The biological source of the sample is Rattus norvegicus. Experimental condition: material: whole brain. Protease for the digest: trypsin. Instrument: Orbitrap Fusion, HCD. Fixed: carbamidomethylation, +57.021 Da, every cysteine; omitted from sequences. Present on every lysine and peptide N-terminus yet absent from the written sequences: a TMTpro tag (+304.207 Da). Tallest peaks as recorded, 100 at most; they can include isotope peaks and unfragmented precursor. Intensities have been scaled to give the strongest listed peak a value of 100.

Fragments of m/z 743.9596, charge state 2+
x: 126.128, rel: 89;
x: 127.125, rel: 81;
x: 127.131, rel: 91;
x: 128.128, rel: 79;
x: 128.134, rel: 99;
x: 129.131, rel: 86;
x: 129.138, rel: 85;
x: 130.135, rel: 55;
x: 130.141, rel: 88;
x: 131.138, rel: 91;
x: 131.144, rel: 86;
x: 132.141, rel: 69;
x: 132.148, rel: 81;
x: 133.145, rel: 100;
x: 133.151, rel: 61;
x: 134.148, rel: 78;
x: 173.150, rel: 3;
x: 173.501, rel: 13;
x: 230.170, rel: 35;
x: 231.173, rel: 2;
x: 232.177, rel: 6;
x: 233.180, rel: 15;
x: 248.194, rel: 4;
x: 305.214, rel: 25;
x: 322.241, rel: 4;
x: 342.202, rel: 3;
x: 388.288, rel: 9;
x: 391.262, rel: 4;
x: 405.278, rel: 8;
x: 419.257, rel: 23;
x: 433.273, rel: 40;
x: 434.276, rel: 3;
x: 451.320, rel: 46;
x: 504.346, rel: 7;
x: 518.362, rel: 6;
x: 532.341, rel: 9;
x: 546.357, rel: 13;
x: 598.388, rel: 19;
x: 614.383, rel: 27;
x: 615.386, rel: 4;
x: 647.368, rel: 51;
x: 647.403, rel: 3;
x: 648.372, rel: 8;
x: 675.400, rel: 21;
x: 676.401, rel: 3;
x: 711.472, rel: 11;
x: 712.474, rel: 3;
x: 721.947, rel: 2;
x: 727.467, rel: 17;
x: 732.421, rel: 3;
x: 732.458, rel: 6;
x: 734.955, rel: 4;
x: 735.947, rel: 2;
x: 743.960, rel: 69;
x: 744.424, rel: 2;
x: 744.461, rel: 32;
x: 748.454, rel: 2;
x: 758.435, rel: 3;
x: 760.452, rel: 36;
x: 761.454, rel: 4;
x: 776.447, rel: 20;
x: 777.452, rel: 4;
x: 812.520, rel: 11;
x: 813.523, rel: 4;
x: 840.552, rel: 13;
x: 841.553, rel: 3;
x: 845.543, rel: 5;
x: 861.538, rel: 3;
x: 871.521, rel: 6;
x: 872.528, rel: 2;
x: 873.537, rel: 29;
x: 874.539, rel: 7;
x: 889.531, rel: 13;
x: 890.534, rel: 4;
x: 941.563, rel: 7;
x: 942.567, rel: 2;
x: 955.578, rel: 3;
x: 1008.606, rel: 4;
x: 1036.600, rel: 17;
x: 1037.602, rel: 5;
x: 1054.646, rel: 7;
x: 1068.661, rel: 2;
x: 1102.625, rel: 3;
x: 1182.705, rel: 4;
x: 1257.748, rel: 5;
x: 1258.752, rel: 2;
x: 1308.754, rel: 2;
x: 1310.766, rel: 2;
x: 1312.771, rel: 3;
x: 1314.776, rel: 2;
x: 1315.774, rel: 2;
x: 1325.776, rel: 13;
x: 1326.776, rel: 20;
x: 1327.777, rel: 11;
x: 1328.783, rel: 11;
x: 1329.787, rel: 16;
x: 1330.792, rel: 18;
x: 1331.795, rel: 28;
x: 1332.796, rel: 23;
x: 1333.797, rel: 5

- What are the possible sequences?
  NLDLLYK
Reliability: 0.99
Not ruled out: none

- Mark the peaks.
  reporter ion 126.128, reporter ion 127.125, reporter ion 127.131, reporter ion 128.128, reporter ion 128.134, reporter ion 129.131, reporter ion 129.138, reporter ion 130.135, reporter ion 130.141, reporter ion 131.138, reporter ion 131.144, reporter ion 132.141, reporter ion 132.148, reporter ion 133.145, reporter ion 133.151, reporter ion 134.148, tag ion 305.214, int. LDL 342.202, a1+ 391.262, b1+ 419.257, y1+ 451.320, a2+ 504.346, b2+ 532.341, y2+ 614.383, y2+ iso1 615.386, b3+ 647.368, b3+ iso1 648.372, y3+ 727.467, a4+ 732.458, precursor-H2O++ 734.955, precursor++ 743.960, precursor++ iso1 744.461, b4+ 760.452, b4+ iso1 761.454, y4+ 840.552, y4+ iso1 841.553, a5+ 845.543, b5+ 873.537, b5+ iso1 874.539, y5+ 955.578, a6+ 1008.606, b6+ 1036.600, b6+ iso1 1037.602, y6+ 1068.661

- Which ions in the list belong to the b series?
  b1, b2, b3, b4, b5 and b6.